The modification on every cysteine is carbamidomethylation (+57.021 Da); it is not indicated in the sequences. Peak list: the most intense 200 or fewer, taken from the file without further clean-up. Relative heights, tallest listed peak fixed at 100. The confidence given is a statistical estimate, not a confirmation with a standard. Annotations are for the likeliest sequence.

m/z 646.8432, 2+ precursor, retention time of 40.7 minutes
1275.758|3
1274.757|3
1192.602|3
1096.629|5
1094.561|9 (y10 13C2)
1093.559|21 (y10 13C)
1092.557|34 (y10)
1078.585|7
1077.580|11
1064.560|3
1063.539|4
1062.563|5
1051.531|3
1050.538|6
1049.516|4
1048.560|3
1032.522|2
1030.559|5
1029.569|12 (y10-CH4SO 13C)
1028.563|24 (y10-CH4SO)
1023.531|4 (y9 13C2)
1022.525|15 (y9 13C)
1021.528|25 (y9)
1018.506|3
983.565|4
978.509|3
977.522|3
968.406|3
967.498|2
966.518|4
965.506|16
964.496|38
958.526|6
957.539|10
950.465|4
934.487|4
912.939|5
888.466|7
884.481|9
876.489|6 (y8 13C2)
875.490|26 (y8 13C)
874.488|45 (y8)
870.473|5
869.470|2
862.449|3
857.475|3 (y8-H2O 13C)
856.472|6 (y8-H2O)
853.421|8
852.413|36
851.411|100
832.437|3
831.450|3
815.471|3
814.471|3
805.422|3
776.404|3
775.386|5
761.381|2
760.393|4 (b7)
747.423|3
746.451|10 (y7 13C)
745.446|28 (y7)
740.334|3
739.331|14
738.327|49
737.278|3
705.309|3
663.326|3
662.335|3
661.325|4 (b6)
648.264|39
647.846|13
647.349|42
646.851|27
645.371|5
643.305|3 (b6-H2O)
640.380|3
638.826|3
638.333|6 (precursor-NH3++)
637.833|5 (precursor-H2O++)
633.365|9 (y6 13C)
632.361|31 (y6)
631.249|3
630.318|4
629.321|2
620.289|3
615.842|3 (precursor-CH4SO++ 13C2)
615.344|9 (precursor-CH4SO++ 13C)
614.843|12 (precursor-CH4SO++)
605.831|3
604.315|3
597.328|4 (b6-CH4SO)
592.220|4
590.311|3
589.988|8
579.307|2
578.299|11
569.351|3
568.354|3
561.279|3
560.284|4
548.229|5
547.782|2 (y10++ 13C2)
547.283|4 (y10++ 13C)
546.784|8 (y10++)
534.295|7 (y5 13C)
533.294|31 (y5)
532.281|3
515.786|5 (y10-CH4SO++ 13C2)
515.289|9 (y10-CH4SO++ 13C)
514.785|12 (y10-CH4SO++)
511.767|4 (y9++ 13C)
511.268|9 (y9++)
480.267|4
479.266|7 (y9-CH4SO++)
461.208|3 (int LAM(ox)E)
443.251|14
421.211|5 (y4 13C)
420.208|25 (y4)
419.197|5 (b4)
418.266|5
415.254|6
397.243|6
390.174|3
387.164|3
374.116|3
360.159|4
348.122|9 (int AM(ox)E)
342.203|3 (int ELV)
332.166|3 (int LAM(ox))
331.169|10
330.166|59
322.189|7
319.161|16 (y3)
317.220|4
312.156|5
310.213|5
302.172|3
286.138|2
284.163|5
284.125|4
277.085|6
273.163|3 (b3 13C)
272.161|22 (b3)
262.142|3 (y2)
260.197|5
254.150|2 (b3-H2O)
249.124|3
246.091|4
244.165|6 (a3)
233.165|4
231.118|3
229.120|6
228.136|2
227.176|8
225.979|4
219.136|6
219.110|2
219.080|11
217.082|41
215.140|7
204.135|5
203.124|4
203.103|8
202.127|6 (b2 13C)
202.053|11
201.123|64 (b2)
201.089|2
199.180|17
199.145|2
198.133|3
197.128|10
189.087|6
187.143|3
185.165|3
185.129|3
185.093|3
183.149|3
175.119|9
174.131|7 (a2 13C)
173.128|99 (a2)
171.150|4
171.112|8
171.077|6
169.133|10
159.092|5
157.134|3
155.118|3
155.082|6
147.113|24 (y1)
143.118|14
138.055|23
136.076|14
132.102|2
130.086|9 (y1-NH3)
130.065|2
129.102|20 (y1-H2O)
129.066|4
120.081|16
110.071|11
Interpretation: SLAM(ox)ELVLTGDK (high)
Modified residues: oxidation on M4; Chemical formula: C55H97N13O20S; Monoisotopic mass: 1291.6694 Da; Share of listed intensity explained: 41%

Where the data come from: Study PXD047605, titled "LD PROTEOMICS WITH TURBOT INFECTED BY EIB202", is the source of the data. This one is from Scophthalmus maximus. Sample conditions: material: liver lipid droplets; time: 48 hours post-injection; treatment: PBS injection (control). For digestion, trypsin was used. The mass spectrometer used was Q Exactive HF, with HCD as the fragmentation method.